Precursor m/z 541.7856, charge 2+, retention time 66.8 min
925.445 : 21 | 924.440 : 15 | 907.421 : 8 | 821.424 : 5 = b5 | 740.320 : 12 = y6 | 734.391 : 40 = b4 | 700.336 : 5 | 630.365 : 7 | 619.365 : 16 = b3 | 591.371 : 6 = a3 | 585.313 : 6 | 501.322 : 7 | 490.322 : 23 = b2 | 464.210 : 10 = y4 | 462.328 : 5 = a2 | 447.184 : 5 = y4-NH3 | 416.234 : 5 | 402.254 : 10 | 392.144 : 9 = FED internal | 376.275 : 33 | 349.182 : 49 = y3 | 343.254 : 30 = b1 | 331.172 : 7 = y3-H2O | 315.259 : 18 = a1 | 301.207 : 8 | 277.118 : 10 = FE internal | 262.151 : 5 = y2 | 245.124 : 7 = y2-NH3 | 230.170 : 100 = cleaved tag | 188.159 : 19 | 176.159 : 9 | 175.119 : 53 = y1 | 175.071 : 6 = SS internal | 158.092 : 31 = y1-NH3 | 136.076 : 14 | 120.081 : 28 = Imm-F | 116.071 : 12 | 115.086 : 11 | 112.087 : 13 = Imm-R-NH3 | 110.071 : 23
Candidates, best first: {"[TMT6plex]-LFEDSSR": "99%"}
Modifications: a TMT 6/10/11-plex tag on the N-terminus; Calculated monoisotopic mass: 1081.5607 Da; Bonds covered: 6 of 6; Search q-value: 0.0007; Taxon: Homo sapiens

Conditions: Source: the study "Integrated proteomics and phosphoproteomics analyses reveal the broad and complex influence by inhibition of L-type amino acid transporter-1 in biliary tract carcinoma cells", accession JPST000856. The biological material was derived from Homo sapiens. The sample: strain: KKU-213; material: biliary tract cancer cells; extract: whole proteome. Digestion was done with trypsin. The spectra were recorded on Q Exactive.